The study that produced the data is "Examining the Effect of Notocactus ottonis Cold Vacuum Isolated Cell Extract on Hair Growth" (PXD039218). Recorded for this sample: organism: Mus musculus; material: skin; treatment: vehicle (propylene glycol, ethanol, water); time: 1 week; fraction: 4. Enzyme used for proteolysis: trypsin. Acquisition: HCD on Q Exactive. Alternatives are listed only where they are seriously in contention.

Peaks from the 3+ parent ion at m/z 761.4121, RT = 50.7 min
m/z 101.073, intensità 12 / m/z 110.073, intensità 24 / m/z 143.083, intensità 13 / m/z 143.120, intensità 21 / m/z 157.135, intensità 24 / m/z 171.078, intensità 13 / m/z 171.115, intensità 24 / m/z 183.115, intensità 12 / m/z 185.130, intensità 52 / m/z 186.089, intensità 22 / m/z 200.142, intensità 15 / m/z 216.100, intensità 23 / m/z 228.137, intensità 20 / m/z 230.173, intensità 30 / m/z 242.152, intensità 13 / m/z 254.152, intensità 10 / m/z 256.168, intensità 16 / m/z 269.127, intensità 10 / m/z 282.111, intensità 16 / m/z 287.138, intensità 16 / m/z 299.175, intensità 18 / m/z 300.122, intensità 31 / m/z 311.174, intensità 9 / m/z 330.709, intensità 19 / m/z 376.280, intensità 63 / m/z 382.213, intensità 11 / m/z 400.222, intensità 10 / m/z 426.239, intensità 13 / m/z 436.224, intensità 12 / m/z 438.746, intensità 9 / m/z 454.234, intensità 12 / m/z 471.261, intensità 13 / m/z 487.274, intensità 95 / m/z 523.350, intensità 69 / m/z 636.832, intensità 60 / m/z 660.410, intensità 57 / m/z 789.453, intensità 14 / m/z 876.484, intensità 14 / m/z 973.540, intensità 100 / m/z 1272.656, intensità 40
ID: IAATNLAGIGQPSDPSEHFK(tmt), probability 99%
Monoisotopic mass: 2281.1906 Da; Precursor error: +10.5 ppm; Matched intensity: 92%; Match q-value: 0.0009; Observed mass: 2281.214 Da; Order not shown by the fragments: I1-A2, T4-N5, L6-Q11, P12-D14
Marked peaks: immonium Q at 101.073 | immonium H at 110.073 | AA internal at 143.083 | GI-CO internal at 143.120 | a(2) at 157.135 | GI internal at 171.115 | b(2) at 185.130 | GQ internal at 186.089 | NL-CO internal at 200.142 | TN internal at 216.100 | NL internal at 228.137 | tag ion at 230.173 | LAG internal at 242.152 | b(3) at 256.168 | ATN-H2O internal at 269.127 | PSD-H2O internal at 282.111 | ATN internal at 287.138 | NLA internal at 299.175 | PSD internal at 300.122 | y(3)^2+ at 330.709 | y(1) at 376.280 | ATNL internal at 400.222 | y(5)^2+ at 438.746 | b(5)-NH3 at 454.234 | b(5) at 471.261 | y(6)^2+ at 487.274 | y(2) at 523.350 | y(9)^2+ at 636.832 | y(3) at 660.410 | y(4) at 789.453 | y(5) at 876.484 | y(6) at 973.540 | y(9) at 1272.656